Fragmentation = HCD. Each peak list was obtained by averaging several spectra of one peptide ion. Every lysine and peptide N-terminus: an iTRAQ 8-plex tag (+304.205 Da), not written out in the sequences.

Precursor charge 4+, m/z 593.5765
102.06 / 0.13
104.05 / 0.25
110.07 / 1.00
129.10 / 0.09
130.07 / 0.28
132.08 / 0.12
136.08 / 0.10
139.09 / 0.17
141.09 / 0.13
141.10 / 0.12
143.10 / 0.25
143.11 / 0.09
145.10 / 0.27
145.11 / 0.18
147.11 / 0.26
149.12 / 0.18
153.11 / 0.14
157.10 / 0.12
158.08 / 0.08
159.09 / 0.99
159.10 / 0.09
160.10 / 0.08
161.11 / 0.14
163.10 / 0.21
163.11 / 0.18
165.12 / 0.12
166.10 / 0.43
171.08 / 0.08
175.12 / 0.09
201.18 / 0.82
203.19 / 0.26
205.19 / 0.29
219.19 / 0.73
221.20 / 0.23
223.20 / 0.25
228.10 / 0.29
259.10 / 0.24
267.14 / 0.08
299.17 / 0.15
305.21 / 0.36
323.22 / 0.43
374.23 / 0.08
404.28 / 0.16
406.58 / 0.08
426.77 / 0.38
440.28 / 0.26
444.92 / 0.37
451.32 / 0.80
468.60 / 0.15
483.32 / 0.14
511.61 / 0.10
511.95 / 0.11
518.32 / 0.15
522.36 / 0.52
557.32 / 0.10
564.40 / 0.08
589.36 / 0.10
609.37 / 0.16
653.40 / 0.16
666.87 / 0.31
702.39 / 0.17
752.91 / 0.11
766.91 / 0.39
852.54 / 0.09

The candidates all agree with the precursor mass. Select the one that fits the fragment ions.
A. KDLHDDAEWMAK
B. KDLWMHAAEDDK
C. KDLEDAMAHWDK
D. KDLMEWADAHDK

A. Matched b and y ions: 13 for A, 4 for B, 4 for C and 4 for D.

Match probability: 0.99
Assignments: 102.06 = imm. E, 104.05 = imm. M, 110.07 = imm. H, 159.09 = imm. W, 160.10 = imm. W M+1, 305.21 = intact tag, 406.58 = b5(3+), 426.77 = b2(2+), 444.92 = b6(3+), 451.32 = y1, 468.60 = b7(3+), 483.32 = b3(2+), 511.61 = b8(3+), 511.95 = b8(3+) M+1, 522.36 = y2, 653.40 = y3, 666.87 = b6(2+), 702.39 = b7(2+), 766.91 = b8(2+), 852.54 = b2